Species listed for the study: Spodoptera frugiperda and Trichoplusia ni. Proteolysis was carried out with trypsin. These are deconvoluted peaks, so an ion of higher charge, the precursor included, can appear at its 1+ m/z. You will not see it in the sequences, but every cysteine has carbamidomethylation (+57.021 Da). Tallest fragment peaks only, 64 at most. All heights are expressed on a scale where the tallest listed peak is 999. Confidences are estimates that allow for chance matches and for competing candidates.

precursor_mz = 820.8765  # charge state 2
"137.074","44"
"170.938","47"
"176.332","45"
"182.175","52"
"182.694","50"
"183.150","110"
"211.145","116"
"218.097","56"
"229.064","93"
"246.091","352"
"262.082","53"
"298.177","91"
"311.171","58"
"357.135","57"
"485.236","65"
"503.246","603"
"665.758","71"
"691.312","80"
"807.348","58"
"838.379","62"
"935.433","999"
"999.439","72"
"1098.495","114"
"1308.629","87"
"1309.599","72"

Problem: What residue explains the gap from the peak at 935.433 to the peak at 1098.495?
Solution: A residue mass of 163.063, that of tyrosine (Y), matches the observed gap of 163.062.

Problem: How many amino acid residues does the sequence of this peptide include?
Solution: It has 15 residues.

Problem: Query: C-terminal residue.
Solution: Lysine, written K.

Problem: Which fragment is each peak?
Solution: 503.246: y5 | 691.312: y7 +GM | 838.379: y8 +F | 935.433: y9 +P | 1098.495: y10 +Y | 1308.629: y12 +PL | 246.091: b2 +NM | 485.236: y5-H2O | 229.064: b2-NH3 | 218.097: a2 | 183.150: int PL-CO | 211.145: int PL | 298.177: int SPL

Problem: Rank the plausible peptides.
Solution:
- NMSPLYPFGMPGSDK, 99%